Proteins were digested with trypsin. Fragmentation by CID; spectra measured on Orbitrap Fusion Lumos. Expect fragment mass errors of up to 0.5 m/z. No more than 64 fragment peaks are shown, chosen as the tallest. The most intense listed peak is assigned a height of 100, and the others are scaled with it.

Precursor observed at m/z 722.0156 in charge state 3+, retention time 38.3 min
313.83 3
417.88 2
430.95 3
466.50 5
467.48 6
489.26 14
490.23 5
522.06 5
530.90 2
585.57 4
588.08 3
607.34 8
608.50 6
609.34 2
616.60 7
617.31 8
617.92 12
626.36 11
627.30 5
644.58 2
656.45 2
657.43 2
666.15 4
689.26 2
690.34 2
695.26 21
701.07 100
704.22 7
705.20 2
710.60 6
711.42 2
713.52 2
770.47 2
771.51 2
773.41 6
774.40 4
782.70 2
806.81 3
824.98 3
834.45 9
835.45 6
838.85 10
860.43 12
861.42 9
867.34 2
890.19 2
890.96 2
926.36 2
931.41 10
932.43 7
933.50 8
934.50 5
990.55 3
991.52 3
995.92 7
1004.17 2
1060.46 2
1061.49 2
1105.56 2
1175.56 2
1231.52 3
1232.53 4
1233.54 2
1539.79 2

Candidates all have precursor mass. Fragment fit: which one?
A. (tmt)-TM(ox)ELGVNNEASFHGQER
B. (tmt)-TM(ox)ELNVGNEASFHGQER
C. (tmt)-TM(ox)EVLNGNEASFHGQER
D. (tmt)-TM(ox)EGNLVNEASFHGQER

Option B, (tmt)-TM(ox)ELNVGNEASFHGQER.

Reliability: 99%
What each peak is:
  489.26 y4
  626.36 y5
  313.83 y5++
  773.41 y6
  860.43 y7
  430.95 y7++
  931.41 y8
  466.50 y8++
  1060.46 y9
  588.08 y10++
  1231.52 y11
  607.34 b3
  834.45 b5
  933.50 b6
  990.55 b7
  617.31 b9++
  838.85 b13++
  490.23 y4 iso1
  627.30 y5 iso1
  835.45 b5 iso1
  932.43 y8 iso1
  934.50 b6 iso1